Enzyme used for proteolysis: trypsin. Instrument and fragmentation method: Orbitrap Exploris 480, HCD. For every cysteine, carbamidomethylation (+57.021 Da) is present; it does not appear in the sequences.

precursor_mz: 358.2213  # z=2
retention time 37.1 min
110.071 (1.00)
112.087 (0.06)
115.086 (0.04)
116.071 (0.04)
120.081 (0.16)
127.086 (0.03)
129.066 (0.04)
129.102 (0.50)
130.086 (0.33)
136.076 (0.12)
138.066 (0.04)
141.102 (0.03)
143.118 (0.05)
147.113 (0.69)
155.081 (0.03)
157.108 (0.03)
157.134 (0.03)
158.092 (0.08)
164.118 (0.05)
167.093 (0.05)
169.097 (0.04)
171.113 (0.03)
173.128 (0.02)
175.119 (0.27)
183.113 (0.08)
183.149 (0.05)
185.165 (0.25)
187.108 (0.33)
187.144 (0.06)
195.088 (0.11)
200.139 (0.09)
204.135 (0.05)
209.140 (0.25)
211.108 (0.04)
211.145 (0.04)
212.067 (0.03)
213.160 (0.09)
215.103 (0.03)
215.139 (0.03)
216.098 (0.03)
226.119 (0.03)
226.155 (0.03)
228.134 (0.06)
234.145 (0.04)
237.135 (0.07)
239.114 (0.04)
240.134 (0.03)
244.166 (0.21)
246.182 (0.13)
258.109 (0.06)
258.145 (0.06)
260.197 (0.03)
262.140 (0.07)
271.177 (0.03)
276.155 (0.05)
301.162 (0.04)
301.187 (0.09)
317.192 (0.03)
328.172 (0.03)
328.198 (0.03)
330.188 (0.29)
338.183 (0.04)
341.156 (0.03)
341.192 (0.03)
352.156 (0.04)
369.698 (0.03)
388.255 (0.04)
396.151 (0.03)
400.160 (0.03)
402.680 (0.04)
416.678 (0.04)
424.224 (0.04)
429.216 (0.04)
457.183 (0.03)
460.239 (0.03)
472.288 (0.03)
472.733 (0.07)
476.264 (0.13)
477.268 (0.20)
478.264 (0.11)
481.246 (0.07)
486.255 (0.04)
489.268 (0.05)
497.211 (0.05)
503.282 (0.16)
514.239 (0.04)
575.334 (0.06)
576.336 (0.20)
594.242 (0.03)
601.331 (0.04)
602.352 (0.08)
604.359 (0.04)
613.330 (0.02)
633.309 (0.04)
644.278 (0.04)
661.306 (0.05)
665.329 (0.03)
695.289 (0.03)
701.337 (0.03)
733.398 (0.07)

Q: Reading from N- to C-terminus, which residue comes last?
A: That is lysine (K).

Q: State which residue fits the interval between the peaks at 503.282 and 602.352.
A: Taking the difference yields 99.070, in agreement with valine (V), residue mass 99.068.

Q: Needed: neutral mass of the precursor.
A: Take the m/z, subtract 1.00728, multiply what remains by 2, and you get 714.428 Da.

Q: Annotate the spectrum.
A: 147.113 -> y1, 129.102 -> y1-H2O, 130.086 -> y1-NH3, 185.165 -> a2, 503.282 -> y5, 246.182 -> y2, 213.160 -> b2, 602.352 -> y6, 258.109 -> int DAA, 486.255 -> y5-NH3, 388.255 -> y4

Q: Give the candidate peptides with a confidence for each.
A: IVDAAVK
Assignment confidence: 0.90